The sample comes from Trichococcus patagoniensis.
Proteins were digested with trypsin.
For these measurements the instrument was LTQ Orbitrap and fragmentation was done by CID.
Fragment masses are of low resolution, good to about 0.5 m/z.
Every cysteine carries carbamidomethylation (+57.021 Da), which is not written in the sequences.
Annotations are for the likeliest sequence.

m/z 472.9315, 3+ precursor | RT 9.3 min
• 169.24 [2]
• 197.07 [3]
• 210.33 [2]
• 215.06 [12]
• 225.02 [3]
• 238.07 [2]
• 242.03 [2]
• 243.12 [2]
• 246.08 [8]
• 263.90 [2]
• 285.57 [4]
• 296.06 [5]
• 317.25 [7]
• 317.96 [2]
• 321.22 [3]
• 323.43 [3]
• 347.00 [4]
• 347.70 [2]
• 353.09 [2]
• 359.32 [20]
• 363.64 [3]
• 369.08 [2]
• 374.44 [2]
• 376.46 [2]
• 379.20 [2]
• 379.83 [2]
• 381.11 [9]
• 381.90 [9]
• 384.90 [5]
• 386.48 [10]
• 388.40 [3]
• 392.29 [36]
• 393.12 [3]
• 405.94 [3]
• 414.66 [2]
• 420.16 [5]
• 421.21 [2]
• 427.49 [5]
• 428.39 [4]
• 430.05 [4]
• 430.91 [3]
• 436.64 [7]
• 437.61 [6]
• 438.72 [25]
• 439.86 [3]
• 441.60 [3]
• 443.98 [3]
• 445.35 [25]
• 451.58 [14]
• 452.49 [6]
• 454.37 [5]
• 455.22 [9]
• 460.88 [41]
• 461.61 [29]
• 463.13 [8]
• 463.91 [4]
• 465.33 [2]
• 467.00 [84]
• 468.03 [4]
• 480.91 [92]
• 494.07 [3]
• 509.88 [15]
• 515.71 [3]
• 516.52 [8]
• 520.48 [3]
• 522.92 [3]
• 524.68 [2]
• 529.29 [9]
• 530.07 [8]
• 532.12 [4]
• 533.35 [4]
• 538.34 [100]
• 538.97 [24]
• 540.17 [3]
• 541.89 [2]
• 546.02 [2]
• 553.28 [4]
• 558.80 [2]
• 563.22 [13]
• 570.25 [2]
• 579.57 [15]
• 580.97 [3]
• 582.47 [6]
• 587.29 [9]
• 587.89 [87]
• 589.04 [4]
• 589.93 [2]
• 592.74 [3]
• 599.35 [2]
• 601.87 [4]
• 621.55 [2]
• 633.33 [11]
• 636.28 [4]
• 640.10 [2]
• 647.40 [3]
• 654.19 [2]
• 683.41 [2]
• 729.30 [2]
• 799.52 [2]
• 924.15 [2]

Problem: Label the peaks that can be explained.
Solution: y10²⁺ 538.34, y9²⁺ 480.91, y11²⁺ 587.89, prec-H2O³⁺ 467.00, y11³⁺ 392.29, y8²⁺ 445.35, y10³⁺ 359.32, a2 215.06, y6 633.33, y10-H2O²⁺ 529.29, y7²⁺ 381.11, y2 246.08, b2 243.12

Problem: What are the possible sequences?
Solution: ELVDAQKTGKTAR
Confidence: 99%

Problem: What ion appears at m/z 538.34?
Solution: The ion y10²⁺ gives the peak at m/z 538.34; it corresponds to the last 10 residues (DAQKTGKTAR), charge 2+.

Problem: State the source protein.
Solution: Putative membrane-anchored protein (C8U37_1138, A0A2T5III2), residues 56 to 68.